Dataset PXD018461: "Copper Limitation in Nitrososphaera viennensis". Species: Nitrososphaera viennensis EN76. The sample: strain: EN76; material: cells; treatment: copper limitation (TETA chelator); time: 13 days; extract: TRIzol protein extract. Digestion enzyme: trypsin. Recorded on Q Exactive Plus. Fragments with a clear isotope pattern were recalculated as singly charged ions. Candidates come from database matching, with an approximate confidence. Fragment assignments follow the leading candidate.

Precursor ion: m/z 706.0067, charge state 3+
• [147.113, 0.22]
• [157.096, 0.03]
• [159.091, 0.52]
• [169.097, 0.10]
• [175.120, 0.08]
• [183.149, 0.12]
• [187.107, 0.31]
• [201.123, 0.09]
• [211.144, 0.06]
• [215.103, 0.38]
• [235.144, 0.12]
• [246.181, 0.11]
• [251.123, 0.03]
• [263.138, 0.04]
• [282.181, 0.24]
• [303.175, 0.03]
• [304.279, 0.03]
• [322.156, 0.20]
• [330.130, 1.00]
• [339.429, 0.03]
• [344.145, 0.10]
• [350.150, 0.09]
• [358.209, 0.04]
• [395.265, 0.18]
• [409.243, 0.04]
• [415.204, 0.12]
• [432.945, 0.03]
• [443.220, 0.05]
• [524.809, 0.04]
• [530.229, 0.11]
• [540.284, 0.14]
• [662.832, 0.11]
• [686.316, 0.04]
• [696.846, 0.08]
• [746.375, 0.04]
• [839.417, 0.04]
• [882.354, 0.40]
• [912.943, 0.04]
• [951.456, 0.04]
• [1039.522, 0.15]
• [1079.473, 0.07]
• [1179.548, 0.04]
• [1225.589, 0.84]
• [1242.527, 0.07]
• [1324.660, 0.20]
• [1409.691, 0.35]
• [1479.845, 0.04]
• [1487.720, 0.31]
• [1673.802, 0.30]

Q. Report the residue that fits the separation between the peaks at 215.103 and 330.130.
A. The interval measures 115.027 and matches aspartate (D), residue mass 115.027.

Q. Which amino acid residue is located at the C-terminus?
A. K, lysine.

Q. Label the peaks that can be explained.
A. 147.113 [y1 +K], 246.181 [y2 +V], 409.243 [y3 +Y], 540.284 [y4 +M], 1039.522 [y9], 1225.589 [y11 +GE], 1324.660 [y12 +V], 662.832 [y12²⁺], 1487.720 [y13 +Y], 1673.802 [y14 +W], 951.456 [y16²⁺ +DL], 215.103 [b2 +VD], 330.130 [b3 +D], 187.107 [a2], 157.096 [int(VG)], 235.144 [int(YV-CO)], 263.138 [int(YV)], 322.156 [int(WY-CO)], 344.145 [int(DDL)], 350.150 [int(WY)], 530.229 [int(DDLW)], 159.091 [imm. W]

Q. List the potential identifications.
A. VDDLWYVGEGAKQDMYVK
Confidence: 99%